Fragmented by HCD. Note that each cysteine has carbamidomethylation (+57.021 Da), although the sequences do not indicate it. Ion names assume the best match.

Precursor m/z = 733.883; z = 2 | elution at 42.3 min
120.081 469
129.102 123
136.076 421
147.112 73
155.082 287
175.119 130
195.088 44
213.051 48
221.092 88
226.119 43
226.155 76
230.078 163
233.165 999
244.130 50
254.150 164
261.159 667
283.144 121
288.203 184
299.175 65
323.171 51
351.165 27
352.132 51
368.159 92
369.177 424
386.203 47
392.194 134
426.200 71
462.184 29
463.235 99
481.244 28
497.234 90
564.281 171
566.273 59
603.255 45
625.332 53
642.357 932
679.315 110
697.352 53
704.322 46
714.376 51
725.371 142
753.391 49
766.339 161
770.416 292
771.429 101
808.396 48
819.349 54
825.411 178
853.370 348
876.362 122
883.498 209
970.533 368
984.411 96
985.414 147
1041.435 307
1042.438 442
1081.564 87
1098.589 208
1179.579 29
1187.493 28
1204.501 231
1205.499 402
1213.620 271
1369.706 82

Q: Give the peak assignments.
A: 175.12 y1, 288.20 y2, 642.36 y5, 770.42 y6, 883.50 y7, 970.53 y8, 1098.59 y9, 1213.62 y10, 1369.71 y12, 155.08 b2, 254.15 b3, 369.18 b4, 497.23 b5, 697.35 b7, 825.41 b8, 625.33 y5-NH3, 753.39 y6-NH3, 1081.56 y9-NH3, 351.17 b4-H2O, 226.16 a3, 725.37 precursor-NH3++

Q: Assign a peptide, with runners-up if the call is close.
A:
#1 PGVDQSLQPQELR - 99%
Probably co-isolated: LFYGMSSDTAMNK/2 at m/z 732.83, with 147.11 y1, 261.16 b2, 392.19 y3, 463.24 y4, 481.24 b4, 564.28 y5, 766.34 y7, 853.37 y8, 984.41 y9, 1041.44 y10, 1204.50 b11